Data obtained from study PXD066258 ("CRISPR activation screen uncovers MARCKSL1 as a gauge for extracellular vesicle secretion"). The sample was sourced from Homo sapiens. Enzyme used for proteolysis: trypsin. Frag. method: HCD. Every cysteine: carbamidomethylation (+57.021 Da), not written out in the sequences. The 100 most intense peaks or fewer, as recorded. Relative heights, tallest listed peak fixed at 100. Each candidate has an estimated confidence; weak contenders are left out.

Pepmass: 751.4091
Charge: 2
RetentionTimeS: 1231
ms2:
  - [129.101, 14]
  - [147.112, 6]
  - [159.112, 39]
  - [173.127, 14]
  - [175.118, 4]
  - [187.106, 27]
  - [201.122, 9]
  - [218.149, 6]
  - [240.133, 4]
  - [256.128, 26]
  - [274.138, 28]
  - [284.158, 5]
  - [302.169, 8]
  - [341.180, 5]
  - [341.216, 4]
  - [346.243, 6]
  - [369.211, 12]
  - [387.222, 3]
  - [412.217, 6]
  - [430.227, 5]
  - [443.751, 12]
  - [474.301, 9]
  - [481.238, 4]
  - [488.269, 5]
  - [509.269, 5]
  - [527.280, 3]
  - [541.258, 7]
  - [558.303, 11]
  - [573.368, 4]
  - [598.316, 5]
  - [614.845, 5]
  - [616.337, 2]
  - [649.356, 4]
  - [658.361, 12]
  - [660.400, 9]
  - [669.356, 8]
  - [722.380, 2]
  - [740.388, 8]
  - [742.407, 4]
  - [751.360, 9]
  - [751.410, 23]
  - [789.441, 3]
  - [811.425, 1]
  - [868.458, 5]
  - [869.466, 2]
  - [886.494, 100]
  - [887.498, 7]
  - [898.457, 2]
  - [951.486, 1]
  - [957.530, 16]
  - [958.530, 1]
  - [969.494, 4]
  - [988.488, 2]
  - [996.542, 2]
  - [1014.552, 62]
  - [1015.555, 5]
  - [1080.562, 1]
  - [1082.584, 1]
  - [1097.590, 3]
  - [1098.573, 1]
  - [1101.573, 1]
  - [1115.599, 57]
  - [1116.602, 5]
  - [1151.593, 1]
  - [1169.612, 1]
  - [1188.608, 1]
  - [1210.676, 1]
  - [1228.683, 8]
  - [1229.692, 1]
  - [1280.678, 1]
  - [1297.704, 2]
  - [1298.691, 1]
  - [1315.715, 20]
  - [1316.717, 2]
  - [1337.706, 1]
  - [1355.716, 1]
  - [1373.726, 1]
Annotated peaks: 147.112: y(1) +K, 218.149: y(2) +A, 346.243: y(3) +K, 474.301: y(4) +Q, 573.368: y(5) +V, 660.400: y(6) +S, 789.441: y(7) +E, 886.494: y(8) +P, 443.751: y(8)^2, 957.530: y(9) +A, 1014.552: y(10) +G, 1115.599: y(11) +T, 558.303: y(11)^2, 1228.683: y(12) +L, 614.845: y(12)^2, 1315.715: y(13) +S, 658.361: y(13)^2, 187.106: b(2) +SV, 274.138: b(3) +S, 387.222: b(4) +L, 488.269: b(5) +T, 1355.716: b(14), 129.101: y(1)-H2O, 201.122: y(2)-NH3, 996.542: y(10)-H2O, 1097.590: y(11)-H2O, 1098.573: y(11)-NH3, 1210.676: y(12)-H2O, 1297.704: y(13)-H2O, 1298.691: y(13)-NH3, 649.356: y(13)-H2O^2, 256.128: b(3)-H2O, 369.211: b(4)-H2O, 527.280: b(6)-H2O, 598.316: b(7)-H2O, 1337.706: b(14)-H2O, 669.356: b(14)-H2O^2, 159.112: a(2), 742.407: parent-H2O^2, 751.410: parent^2, 284.158: internal-SLT-H2O, 302.169: internal-SLT, 541.258: internal-PESVQ, 887.498: y(8) M+1, 958.530: y(9) M+1, 1015.555: y(10) M+1, 1116.602: y(11) M+1, 1229.692: y(12) M+1, 1316.717: y(13) M+1
Proposed peptide: SVSLTGAPESVQKAK
Match confidence: 99%
Chemical formula: C64H112N18O23; Monoisotopic mass: 1500.8148 Da; Precursor error: -7.4 ppm; Intensity explained: 87%; Backbone bonds with an ion: 13 of 14; Protein: Far upstream element-binding protein 2 (KHSRP, Q92945); Location: 191-205; Protein's organism: Homo sapiens; Neutral mass: 1500.804 Da